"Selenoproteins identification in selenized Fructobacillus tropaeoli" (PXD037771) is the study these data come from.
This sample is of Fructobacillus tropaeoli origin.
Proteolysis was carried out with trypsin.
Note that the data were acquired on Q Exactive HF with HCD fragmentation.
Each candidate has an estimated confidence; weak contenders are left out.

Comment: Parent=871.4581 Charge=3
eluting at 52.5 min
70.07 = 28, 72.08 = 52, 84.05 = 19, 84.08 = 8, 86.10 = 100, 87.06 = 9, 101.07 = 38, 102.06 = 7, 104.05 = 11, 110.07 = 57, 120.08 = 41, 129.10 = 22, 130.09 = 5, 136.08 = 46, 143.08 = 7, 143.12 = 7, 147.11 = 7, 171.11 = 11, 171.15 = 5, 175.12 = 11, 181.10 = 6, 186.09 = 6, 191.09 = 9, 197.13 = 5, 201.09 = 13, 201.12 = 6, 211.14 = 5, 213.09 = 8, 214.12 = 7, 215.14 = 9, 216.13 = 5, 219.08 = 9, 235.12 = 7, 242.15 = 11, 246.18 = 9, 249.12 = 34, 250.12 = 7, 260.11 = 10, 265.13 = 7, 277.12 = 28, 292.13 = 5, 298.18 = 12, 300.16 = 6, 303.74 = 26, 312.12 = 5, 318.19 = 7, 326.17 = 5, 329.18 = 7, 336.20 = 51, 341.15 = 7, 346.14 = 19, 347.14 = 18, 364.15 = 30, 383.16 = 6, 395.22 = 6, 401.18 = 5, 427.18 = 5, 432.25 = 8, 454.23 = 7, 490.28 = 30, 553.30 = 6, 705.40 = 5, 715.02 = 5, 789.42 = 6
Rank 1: VVHPDLQVNYQGTDIDLSKPFAR, 60% or something else, 40%
Fragment annotation:
imm P	70.07
imm V	72.08
imm Q-NH3	84.05
imm K-NH3	84.08
imm L/I	86.10
imm N	87.06
imm Q	101.07
imm H	110.07
imm F	120.08
imm Y	136.08
a(2)	171.15
y(1)	175.12
int(QG)	186.09
int(LS)	201.12
int(PD)	213.09
int(VN)	214.12
int(SK)	216.13
int(HP)	235.12
int(LQ)	242.15
int(YQ)	292.13
b(3)-H2O	318.19
int(PDL)	326.17
b(3)	336.20
int(PDLQ)	454.23
y(4)	490.28
int(PDLQV)	553.30
y(6)	705.40
b(7)	789.42